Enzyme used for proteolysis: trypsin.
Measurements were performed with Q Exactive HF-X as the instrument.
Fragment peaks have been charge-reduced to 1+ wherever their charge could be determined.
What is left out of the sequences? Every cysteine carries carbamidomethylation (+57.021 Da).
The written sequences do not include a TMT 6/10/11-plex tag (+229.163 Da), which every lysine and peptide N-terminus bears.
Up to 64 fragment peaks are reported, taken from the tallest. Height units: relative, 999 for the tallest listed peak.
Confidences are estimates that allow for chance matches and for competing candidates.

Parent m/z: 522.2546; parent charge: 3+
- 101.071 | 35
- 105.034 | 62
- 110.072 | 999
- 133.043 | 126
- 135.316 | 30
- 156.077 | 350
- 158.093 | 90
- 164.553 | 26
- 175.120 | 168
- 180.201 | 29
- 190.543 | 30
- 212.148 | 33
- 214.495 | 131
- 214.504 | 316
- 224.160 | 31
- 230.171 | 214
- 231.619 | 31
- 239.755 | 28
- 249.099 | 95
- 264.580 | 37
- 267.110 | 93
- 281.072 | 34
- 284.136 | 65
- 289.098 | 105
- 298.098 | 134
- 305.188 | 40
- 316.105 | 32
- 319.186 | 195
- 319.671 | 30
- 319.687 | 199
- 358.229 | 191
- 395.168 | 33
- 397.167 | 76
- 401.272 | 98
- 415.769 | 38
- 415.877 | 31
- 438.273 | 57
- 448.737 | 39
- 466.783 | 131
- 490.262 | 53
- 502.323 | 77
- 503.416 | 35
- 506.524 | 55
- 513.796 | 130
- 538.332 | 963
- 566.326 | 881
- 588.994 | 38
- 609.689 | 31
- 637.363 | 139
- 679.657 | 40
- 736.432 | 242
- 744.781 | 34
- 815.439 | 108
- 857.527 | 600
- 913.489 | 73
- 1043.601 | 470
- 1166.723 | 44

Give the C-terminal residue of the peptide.
That is histidine (H).

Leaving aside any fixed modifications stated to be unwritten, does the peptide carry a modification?
None to report.

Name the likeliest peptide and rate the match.
QAHAVCQQEQH, high, 99%

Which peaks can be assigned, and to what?
y(1) 156.08
y(2) 284.14
b(1) 358.23
b(3) 566.33
b(4) 637.36
b(4)++ 319.19
b(5) 736.43
b(6)++ 448.74
y(2)-NH3 267.11
y(3)-H2O 395.17
a(2) 401.27
a(3) 538.33
int(CQ) 289.10
Imm-Q 101.07
Imm-H 110.07
Imm-C(cam) 133.04
cleaved tag 230.17